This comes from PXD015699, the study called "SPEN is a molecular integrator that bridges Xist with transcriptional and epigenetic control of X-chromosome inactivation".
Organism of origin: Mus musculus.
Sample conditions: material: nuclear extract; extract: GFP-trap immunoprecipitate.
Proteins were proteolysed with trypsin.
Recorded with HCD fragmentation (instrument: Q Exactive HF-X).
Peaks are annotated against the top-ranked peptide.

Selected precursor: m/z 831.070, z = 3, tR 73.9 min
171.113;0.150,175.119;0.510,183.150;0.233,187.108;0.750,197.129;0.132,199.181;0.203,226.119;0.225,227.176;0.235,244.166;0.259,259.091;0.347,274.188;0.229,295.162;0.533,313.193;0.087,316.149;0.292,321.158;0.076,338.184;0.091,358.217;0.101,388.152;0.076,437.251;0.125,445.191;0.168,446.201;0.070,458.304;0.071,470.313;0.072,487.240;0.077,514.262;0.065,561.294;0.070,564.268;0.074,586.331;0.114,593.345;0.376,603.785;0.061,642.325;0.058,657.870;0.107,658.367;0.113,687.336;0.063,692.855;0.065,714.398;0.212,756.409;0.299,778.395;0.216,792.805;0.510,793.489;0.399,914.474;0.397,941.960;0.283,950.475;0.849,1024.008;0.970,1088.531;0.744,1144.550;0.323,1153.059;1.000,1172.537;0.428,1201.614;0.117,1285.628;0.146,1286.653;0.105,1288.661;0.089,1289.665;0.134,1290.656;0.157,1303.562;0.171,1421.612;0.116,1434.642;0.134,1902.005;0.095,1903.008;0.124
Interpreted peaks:
1153.059 → y19^2
1024.008 → y17^2
950.475 → y16^2
187.108 → b2
1088.531 → y18^2
175.119 → y1
1172.537 → y10
914.474 → y8
593.345 → y5
259.091 → EE internal
1144.550 → y19-NH3^2
756.409 → y6
316.149 → b3
941.960 → y16-NH3^2
778.395 → y13^2
445.191 → b4
1285.628 → y11
437.251 → y3
338.184 → y2
321.158 → y2-NH3
603.785 → b10^2
What it could be:
* SVEEFQCLNRIEEGTYGVVYR (prob. 99%)
Formula: C109H167N29O36S
Calculated mass: 2490.1849 Da
Backbone bonds with an ion: 13 of 20
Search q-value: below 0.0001
Protein match: Cyclin-dependent kinase 11B (Cdk11b, P24788)
Species: Mus musculus
Neutral mass: 2490.188 Da
Residues whose order the peaks leave open: S1-V2, Q6-L8, N9-R10, G14-T15, G17-V18